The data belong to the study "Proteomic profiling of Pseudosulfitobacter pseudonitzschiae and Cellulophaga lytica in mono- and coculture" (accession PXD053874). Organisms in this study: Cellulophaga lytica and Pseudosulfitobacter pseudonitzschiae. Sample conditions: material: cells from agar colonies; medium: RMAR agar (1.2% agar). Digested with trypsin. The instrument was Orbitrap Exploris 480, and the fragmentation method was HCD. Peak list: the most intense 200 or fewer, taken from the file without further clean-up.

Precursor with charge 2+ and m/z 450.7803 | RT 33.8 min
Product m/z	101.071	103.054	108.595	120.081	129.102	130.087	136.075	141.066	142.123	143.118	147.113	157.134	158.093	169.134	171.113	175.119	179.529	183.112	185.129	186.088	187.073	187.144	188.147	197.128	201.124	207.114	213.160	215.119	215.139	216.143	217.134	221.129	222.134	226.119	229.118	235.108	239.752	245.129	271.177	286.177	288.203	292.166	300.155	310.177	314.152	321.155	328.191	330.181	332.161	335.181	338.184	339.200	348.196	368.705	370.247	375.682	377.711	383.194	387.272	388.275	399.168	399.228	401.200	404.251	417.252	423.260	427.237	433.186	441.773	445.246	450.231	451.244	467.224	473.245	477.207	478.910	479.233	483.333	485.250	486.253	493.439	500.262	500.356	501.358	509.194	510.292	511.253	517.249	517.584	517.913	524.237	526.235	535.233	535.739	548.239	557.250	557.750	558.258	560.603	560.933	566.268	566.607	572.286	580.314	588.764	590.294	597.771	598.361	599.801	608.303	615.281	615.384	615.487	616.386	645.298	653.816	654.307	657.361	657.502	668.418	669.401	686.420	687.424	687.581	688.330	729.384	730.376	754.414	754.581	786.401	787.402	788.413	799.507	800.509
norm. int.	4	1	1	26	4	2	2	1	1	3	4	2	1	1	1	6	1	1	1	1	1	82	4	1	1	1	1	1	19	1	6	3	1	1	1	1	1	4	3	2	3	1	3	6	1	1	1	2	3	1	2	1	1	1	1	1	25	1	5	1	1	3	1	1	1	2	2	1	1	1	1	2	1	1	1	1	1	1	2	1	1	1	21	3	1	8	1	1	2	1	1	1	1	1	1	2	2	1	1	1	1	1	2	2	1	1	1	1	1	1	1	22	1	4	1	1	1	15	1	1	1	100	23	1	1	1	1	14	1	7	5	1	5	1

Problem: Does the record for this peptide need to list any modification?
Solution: None to report.

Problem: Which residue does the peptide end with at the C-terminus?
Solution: That is arginine (R).

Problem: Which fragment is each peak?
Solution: 175.119 y1, 288.203 y2, 387.272 y3, 500.356 y4, 615.384 y5, 686.420 y6, 799.507 y7, 215.139 b2, 286.177 b3, 401.200 b4, 158.093 y1-17, 271.177 y2-17, 370.247 y3-17, 483.333 y4-17, 598.361 y5-17, 197.128 b2-18, 383.194 b4-18, 187.144 a2, 441.773 precursor-18^2, 157.134 int(LA-28), 185.129 int(LA), 187.073 int(AD), 201.124 int(DL-28), 213.160 int(LV), 229.118 int(DL), 300.155 int(LAD), 188.147 a2+i, 216.143 b2+i, 388.275 y3+i, 501.358 y4+i, 616.386 y5+i, 687.424 y6+i, 800.509 y7+i

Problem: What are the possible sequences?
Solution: TLADLVLR 99%
Apparently also in the isolation window: FPFSIYK/2 at m/z 451.25, with 147.113 y1, 245.129 b2, 310.177 y2, 423.260 y3, 479.233 b4, 510.292 y4, 657.361 y5, 754.414 y6